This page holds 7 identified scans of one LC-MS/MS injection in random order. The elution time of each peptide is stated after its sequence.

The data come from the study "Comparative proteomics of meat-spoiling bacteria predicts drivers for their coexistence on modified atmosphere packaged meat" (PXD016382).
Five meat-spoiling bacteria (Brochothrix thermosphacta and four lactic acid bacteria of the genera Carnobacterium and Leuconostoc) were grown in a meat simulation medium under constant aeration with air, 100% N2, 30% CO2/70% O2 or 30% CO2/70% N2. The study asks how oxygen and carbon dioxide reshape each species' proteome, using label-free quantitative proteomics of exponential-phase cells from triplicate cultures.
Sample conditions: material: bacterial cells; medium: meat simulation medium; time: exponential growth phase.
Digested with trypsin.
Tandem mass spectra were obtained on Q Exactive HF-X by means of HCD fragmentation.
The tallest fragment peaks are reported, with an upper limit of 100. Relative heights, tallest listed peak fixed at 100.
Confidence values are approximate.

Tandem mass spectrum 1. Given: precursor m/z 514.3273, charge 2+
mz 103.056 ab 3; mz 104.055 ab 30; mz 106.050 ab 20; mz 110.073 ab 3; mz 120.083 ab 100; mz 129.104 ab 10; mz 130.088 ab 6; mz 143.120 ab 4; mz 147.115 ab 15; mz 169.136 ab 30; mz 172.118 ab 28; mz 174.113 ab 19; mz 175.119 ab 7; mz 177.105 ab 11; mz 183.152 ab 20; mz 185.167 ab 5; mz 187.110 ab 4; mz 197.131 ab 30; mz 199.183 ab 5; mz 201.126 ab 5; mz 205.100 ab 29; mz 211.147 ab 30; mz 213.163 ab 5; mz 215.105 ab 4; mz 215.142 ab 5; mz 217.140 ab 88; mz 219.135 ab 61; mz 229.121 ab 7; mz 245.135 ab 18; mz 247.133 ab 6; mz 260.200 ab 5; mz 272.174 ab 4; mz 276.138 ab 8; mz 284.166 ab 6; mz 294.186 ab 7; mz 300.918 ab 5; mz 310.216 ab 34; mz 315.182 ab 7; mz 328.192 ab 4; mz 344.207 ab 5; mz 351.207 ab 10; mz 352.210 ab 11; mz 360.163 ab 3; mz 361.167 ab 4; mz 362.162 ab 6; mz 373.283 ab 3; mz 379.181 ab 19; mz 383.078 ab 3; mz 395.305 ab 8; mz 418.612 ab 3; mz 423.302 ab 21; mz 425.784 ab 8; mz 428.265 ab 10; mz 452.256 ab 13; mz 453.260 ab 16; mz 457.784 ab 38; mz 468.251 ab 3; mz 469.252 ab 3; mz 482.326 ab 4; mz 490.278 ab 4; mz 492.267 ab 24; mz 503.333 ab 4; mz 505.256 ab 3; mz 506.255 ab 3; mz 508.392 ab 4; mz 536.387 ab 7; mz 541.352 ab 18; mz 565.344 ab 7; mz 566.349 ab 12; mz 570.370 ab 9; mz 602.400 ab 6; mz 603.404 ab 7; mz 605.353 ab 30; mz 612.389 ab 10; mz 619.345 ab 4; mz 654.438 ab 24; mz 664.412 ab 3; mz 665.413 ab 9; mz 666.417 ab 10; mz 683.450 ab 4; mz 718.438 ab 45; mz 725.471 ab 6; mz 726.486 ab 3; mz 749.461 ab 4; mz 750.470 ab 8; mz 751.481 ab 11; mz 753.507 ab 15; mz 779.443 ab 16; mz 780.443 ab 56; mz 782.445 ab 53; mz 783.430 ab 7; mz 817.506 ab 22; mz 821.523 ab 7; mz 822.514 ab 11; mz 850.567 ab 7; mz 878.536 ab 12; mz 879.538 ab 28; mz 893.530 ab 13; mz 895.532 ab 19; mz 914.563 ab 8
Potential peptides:
* LPVLLLGM[Oxidation]R, 99%
Matched peaks:
ion	m/z
M immonium	104.055
y1	175.119
a2	183.152
b2	211.147
b3	310.216
y3-64	315.182
y6-17(2+)	351.207
y3-18	361.167
y3	379.181
a4	395.305
b4	423.302
y8-64(2+)	425.784
y4-64	428.265
y8(2+)	457.784
prec-64(2+)	482.326
y4	492.267
a5	508.392
b5	536.387
y5-64	541.352
y5	605.353
y6-64	654.438
y6	718.438
y7-64	753.507
y7	817.506
y8-64	850.567
y8	914.563
Retention time: 55.3 min

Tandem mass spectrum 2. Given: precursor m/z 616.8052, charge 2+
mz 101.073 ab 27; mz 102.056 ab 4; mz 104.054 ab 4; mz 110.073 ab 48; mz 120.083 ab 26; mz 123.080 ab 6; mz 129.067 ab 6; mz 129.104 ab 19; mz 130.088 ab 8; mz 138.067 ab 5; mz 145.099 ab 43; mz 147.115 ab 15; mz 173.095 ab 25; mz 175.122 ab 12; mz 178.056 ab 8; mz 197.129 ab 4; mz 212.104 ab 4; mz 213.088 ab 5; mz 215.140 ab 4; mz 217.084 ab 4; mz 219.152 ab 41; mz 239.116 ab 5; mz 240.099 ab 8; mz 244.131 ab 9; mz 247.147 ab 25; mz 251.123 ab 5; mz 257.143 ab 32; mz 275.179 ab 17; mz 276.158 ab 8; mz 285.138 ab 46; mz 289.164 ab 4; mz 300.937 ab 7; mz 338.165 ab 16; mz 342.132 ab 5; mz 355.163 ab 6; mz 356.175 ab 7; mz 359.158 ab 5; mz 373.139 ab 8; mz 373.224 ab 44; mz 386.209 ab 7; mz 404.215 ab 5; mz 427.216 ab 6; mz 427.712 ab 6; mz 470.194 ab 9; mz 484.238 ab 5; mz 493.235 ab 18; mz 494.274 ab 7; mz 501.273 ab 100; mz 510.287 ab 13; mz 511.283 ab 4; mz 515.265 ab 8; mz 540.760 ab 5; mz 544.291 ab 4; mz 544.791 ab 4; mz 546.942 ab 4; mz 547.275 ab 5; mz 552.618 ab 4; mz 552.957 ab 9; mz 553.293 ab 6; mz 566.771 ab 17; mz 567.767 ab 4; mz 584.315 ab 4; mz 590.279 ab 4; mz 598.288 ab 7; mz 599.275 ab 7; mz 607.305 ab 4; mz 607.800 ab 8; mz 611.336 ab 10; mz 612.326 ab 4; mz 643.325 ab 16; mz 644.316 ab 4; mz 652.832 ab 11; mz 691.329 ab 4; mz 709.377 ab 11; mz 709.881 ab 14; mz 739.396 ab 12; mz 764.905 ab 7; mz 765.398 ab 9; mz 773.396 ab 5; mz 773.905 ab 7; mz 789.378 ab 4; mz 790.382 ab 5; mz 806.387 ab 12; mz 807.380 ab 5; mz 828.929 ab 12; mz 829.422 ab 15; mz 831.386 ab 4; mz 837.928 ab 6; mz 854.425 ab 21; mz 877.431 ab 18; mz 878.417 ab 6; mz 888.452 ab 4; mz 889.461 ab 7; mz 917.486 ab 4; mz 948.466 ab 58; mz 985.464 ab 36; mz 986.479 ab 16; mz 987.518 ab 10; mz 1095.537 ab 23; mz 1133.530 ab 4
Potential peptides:
* HFAAYGAPEGGR, 99%
Matched peaks:
ion	m/z
E immonium	102.056
H immonium	110.073
F immonium	120.083
y1	175.122
a2	257.143
b2	285.138
y3	289.164
b3-18	338.165
GAPE internal	355.163
b3	356.175
b4	427.216
y5	515.265
b5	590.279
prec-18(2+)	607.800
y7	643.325
y8	806.387
y9	877.431
y10	948.466
y11	1095.537
Retention time: 30.2 min

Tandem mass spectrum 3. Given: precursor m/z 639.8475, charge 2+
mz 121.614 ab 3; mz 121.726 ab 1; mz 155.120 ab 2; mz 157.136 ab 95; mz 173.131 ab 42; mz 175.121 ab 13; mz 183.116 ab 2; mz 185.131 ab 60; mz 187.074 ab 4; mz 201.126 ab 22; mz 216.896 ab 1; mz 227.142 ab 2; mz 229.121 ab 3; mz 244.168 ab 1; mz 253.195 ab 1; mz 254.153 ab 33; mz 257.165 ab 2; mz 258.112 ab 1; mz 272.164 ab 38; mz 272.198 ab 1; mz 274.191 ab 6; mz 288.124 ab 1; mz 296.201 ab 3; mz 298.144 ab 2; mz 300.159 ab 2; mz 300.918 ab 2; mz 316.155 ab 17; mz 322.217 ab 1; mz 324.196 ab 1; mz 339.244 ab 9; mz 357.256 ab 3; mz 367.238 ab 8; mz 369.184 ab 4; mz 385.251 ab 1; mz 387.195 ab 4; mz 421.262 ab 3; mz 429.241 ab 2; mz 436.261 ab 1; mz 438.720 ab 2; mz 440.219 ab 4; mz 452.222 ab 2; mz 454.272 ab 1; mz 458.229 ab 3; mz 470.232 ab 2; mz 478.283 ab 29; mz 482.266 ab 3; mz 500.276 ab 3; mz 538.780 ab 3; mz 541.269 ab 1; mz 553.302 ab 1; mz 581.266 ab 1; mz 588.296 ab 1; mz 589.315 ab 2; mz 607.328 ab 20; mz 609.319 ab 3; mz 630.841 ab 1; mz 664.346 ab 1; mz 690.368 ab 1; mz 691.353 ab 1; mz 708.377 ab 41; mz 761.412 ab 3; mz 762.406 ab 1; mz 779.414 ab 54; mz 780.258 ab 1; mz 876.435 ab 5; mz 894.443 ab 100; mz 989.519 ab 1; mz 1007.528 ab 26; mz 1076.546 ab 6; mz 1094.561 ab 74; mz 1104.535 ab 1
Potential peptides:
* ALSLDATEGFVR, 99%
Matched peaks:
ion	m/z
a2	157.136
LS-28 internal	173.131
y1	175.121
LS-18 internal	183.116
b2	185.131
DA internal	187.074
LS internal	201.126
LD internal	229.121
a3	244.168
b3-18	254.153
y2-17	257.165
b3	272.164
y2	274.191
DAT internal	288.124
SLD-18 internal	298.144
LDA internal	300.159
SLD internal	316.155
a4	357.256
b4-18	367.238
b4	385.251
SLDA internal	387.195
y3	421.262
LSLD internal	429.241
y8-18(2+)	438.720
y4	478.283
b5-18	482.266
b5	500.276
y10-18(2+)	538.780
b6-18	553.302
y5-18	589.315
y5	607.328
prec-18(2+)	630.841
y6-18	690.368
y6-17	691.353
y6	708.377
y7	779.414
y8-18	876.435
y8	894.443
y9-18	989.519
y9	1007.528
y10-18	1076.546
y10	1094.561
Retention time: 50.8 min

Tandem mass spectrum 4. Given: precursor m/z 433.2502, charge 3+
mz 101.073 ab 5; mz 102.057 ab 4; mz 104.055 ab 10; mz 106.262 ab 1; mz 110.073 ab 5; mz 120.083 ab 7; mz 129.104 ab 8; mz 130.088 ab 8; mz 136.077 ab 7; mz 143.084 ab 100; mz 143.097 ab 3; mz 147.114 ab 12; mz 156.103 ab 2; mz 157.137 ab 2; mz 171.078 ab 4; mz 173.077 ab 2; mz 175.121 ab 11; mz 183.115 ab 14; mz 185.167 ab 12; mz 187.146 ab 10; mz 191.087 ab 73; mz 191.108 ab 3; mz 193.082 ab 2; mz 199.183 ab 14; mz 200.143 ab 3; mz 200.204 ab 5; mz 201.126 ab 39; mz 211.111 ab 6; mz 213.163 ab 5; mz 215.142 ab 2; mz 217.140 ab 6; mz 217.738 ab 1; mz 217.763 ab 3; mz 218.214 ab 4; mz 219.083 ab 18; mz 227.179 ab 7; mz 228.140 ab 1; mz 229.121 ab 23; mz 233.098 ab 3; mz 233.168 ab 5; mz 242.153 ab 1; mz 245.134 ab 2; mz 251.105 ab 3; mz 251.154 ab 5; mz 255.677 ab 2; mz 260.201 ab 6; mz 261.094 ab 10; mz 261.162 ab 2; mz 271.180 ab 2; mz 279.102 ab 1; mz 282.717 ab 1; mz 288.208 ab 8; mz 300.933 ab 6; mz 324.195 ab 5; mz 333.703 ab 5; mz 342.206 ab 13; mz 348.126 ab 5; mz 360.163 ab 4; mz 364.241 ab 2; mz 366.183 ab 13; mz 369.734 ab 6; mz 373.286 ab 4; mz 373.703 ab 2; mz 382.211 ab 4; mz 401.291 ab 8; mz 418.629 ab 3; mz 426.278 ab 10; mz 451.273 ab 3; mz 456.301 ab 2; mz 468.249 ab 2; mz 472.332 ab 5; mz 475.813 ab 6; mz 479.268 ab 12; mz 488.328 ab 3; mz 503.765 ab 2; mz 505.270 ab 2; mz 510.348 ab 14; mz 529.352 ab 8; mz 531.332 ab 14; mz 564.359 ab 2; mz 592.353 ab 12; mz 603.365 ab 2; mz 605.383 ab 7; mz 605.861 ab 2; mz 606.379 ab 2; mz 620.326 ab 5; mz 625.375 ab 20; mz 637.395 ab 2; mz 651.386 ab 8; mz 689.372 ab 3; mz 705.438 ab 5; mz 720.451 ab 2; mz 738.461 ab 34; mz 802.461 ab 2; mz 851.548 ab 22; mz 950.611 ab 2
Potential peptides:
* SMEVILDHLLK, 99%
Matched peaks:
ion	m/z
E immonium	102.057
M immonium	104.055
H immonium	110.073
y1-18	129.104
y1-17	130.088
y1	147.114
y3(2+)	187.146
a2	191.087
b2	219.083
y4(2+)	255.677
y2	260.201
EVI-18 internal	324.195
EVI internal	342.206
b3	348.126
MEV internal	360.163
HLL internal	364.241
LDH internal	366.183
y6(2+)	369.734
y3	373.286
y7(2+)	426.278
y8(2+)	475.813
ILDH internal	479.268
y4	510.348
y9-18(2+)	531.332
y10(2+)	605.861
y5	625.375
y6-18	720.451
y6	738.461
y7	851.548
y8	950.611
Retention time: 58.4 min

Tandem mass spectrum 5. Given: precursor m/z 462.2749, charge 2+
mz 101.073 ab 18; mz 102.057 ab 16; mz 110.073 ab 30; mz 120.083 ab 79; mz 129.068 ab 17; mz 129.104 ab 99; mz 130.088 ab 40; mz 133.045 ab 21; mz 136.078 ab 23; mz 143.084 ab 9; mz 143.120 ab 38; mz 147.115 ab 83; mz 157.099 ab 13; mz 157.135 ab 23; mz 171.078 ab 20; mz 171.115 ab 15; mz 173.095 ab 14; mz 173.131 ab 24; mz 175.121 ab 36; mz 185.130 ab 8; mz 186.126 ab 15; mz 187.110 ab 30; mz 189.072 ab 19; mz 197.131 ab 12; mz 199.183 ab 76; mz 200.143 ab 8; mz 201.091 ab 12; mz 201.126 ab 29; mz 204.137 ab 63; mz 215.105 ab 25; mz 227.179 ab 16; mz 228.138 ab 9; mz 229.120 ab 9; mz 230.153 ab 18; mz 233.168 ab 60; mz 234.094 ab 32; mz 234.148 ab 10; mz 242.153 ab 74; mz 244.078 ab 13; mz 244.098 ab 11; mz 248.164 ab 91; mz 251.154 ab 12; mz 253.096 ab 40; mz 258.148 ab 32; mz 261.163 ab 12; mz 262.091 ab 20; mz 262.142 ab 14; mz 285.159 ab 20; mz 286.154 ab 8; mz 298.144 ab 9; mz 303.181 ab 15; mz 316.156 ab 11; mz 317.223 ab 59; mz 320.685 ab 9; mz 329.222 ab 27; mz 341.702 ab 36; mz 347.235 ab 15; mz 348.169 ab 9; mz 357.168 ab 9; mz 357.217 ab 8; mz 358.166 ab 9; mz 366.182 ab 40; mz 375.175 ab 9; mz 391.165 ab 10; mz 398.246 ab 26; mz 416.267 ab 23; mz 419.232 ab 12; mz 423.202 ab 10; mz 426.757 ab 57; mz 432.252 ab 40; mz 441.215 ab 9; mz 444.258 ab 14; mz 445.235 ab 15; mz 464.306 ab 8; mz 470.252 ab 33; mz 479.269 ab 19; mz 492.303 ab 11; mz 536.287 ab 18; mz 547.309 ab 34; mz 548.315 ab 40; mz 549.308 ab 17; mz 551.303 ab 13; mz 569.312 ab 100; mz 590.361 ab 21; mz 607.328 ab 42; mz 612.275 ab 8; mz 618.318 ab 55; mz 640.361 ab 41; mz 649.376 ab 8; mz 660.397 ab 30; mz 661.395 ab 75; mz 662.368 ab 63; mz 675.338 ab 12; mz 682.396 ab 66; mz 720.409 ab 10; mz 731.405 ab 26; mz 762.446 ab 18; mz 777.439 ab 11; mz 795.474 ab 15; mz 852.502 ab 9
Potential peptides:
* AGLLHDIGK, 85%
* AGLIHDIGK, 15%
I/L variants: identical fragment masses.
Matched peaks, taking the likeliest candidate:
ion	m/z
a2	101.073
H immonium	110.073
b2	129.068
y1-18	129.104
y1-17	130.088
y1	147.115
y2-18	186.126
y2-17	187.110
y2	204.137
b3	242.153
y5(2+)	285.159
y3	317.223
y6(2+)	341.702
LHD internal	366.182
y7(2+)	398.246
HDIG internal	423.202
y8(2+)	426.757
y4	432.252
a5	464.306
LLHD internal	479.269
b5	492.303
y5-18	551.303
y5	569.312
b6	607.328
y6	682.396
b7	720.409
b8	777.439
y8	852.502
Probable co-eluting peptide: C[Carbamidomethyl]TLMIQR (2+), giving y1 175.121, b2 262.091, y2 303.181, b3 375.175, y3 416.267, y4 547.309, y5 660.397
Retention time: 37.1 min

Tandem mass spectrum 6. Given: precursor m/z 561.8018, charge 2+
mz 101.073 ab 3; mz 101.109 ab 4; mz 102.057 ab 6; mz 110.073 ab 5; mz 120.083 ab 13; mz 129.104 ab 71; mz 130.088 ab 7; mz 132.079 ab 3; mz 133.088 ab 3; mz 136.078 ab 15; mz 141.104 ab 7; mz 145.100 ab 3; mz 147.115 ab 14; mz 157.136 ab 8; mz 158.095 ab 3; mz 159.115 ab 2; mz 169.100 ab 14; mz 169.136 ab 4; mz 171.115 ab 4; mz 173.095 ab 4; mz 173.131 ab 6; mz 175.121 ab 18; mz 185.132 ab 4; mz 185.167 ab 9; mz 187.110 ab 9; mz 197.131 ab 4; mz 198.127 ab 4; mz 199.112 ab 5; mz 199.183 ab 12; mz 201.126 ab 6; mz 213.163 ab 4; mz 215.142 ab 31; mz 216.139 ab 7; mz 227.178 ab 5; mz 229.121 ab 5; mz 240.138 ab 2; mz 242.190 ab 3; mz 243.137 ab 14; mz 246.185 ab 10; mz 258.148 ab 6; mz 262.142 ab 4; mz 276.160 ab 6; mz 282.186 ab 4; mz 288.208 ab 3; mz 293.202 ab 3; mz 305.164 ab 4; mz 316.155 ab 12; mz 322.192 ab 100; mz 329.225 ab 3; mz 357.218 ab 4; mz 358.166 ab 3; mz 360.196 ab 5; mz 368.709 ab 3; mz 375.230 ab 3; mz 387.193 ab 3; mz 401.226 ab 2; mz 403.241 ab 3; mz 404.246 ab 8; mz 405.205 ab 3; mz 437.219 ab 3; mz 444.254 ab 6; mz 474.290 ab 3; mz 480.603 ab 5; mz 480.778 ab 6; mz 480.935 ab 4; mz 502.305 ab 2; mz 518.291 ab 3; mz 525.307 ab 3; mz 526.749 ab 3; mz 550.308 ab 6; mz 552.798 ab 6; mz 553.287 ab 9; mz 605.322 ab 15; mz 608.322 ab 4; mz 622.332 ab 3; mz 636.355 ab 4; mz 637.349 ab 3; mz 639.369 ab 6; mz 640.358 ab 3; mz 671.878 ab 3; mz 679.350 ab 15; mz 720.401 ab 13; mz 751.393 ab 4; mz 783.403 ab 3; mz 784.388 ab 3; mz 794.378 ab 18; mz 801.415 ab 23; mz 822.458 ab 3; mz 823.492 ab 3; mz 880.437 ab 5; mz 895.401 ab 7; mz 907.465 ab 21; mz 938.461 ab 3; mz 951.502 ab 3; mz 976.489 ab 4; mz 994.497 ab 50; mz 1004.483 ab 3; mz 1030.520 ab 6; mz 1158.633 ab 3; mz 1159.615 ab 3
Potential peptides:
* KSLDELDFR, 99%
Matched peaks:
ion	m/z
a1	101.109
E immonium	102.057
F immonium	120.083
y1-17	158.095
y1	175.121
b2-18	198.127
b2-17	199.112
b2	216.139
y2-17	305.164
SLD internal	316.155
y2	322.192
b3	329.225
LDE internal	358.166
y3	437.219
b4	444.254
y4	550.308
prec-18(2+)	552.798
prec-17(2+)	553.287
y5	679.350
b7-18	783.403
b7-17	784.388
y6	794.378
b7	801.415
y7	907.465
y8-18	976.489
y8	994.497
Probable co-eluting peptide: IEPALKDNPVSLEEK (3+), giving y1 147.115, b2 243.137, y2 276.160, y3 405.205, y4 518.291, y5 605.322, y9 1030.520
Retention time: 41.9 min

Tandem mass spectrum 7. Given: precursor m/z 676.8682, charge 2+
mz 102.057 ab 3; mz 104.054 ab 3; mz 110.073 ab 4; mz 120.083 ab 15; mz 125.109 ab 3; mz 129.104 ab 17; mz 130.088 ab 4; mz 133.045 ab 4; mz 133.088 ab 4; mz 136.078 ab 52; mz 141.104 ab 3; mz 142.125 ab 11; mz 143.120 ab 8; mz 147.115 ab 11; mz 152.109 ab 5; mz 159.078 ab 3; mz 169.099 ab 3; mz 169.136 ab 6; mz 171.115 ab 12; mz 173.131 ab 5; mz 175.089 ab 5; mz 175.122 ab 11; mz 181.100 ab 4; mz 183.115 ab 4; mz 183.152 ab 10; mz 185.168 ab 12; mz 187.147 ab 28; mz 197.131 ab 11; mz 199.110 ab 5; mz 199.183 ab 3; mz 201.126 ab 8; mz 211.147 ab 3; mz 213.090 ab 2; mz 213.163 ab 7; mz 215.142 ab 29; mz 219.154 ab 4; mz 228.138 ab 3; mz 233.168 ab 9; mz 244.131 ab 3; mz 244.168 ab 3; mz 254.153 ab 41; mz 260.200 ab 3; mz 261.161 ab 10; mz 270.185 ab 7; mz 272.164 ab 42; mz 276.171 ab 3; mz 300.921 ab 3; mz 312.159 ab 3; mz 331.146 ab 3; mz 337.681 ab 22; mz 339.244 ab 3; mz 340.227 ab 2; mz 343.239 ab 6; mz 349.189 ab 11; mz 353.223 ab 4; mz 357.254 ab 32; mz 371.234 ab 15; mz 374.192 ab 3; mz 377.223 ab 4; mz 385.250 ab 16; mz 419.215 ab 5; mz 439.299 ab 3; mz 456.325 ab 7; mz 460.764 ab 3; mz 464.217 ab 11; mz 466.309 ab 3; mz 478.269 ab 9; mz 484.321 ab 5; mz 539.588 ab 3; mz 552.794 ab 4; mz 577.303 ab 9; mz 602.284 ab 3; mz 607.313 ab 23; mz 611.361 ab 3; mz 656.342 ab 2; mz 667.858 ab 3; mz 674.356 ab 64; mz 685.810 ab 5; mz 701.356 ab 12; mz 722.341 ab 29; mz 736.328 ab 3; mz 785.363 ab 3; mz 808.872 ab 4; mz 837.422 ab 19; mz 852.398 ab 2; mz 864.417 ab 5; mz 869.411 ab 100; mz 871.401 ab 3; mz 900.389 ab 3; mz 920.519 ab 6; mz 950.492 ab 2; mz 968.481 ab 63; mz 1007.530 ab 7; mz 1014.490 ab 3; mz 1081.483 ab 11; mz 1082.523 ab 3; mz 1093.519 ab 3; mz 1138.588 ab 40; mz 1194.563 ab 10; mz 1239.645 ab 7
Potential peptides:
* LTGLVFDETTTR, 99%
Matched peaks:
ion	m/z
E immonium	102.057
F immonium	120.083
GL-28 internal	143.120
TG internal	159.078
GL internal	171.115
y1	175.122
LV-28 internal	185.168
a2	187.147
b2-18	197.131
LV internal	213.163
b2	215.142
a3	244.168
b3-18	254.153
GLV internal	270.185
b3	272.164
y2	276.171
a4	357.254
TGLV internal	371.234
y3	377.223
b4	385.250
a5	456.325
b5-18	466.309
y4	478.269
b5	484.321
y5	607.313
prec-18(2+)	667.858
y6	722.341
y7	869.411
y8	968.481
y10	1138.588
y11	1239.645
Probable co-eluting peptide: KMNPMVYC[Carbamidomethyl]GLYPIDSSR (3+), giving y3 349.189, b3 374.192, y4 464.217, y5 577.303, b5 602.284, y6 674.356, b6 701.356, y7 837.422, b7 864.417, y9 1007.530, b9 1081.483, b10 1194.563
Retention time: 49.7 min